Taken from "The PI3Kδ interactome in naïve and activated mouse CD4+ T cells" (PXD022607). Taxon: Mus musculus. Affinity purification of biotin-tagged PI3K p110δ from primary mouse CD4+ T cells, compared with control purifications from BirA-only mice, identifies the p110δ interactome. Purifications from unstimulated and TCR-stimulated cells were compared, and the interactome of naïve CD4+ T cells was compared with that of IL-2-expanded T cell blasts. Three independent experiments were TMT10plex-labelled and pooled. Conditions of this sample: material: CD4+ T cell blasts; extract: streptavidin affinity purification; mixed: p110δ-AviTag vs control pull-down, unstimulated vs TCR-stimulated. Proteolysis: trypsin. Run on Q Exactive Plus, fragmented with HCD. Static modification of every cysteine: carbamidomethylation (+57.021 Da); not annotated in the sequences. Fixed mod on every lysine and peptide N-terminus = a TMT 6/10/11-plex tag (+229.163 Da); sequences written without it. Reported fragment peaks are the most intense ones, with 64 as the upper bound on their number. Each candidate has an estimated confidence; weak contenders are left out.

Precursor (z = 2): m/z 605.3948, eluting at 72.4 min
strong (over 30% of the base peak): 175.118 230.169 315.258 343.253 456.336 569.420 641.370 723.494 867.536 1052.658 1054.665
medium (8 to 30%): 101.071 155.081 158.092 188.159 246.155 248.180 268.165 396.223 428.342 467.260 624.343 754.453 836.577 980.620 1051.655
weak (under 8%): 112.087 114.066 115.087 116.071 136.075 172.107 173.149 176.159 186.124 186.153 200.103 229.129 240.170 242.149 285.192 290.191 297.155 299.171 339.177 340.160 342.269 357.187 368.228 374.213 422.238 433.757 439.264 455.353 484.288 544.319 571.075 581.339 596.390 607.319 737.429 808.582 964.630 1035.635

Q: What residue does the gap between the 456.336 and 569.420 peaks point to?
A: Difference 113.084, in line with leucine or isoleucine (L/I) (residue mass 113.084).

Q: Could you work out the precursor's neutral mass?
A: Computed: 1208.775 Da. Method: (m/z − 1.00728) × 2.

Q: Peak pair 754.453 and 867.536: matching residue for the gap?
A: With a residue mass of 113.084, leucine or isoleucine (L/I) matches the gap of 113.083.

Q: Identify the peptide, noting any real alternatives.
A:
  LILPGLQAR: 99%

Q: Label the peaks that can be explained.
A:
  101.071 imm. Q
  112.087 imm. R-NH3
  155.081 internal PG
  158.092 y1-NH3
  172.107 internal QA-CO
  175.118 y1
  200.103 internal QA
  229.129 y2-NH3
  230.169 whole tag
  242.149 internal LQ
  246.155 y2
  268.165 internal LPG
  299.171 internal GLQ
  315.258 a1
  343.253 b1
  357.187 y3-NH3
  374.213 y3
  396.223 internal PGLQ
  428.342 a2
  456.336 b2
  467.260 internal PGLQA
  544.319 y5
  569.420 b3
  596.390 precursor-H2O++
  624.343 y6-NH3
  641.370 y6
  723.494 b5
  737.429 y7-NH3
  754.453 y7
  808.582 a6
  836.577 b6
  867.536 y8
  964.630 b7

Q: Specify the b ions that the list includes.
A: b1, b2, b3, b5, b6 and b7.